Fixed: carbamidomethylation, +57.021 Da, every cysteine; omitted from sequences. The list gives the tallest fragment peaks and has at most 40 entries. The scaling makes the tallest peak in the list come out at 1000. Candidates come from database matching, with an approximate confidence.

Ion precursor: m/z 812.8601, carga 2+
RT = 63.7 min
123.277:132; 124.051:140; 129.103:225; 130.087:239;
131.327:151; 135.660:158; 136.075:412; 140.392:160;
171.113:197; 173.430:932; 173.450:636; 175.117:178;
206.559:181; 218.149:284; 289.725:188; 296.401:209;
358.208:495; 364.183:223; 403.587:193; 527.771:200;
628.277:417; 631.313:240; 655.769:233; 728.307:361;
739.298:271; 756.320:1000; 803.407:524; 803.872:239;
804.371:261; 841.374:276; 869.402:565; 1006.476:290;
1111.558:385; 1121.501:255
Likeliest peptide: LGSDMDHLQSCYAK (99%)
Modifications: only the fixed ones
Bonds covered: 7 of 13
From protein: Afadin- and alpha-actinin-binding protein (Ssx2ip, Q8VC66)
Fragment annotation: 218.149 (y2 +AK); 628.277 (y5 +SCY); 756.320 (y6 +Q); 869.402 (y7 +L); 1006.476 (y8 +H); 1121.501 (y9 +D); 171.113 (b2 +LG); 129.103 (y1-H2O); 130.087 (y1-NH3); 364.183 (y3-NH3); 739.298 (y6-NH3); 136.075 (imm. Y)

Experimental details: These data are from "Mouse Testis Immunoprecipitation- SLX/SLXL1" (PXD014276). organism=Mus musculus. Proteins were subjected to digestion with trypsin. The data were collected using HCD fragmentation.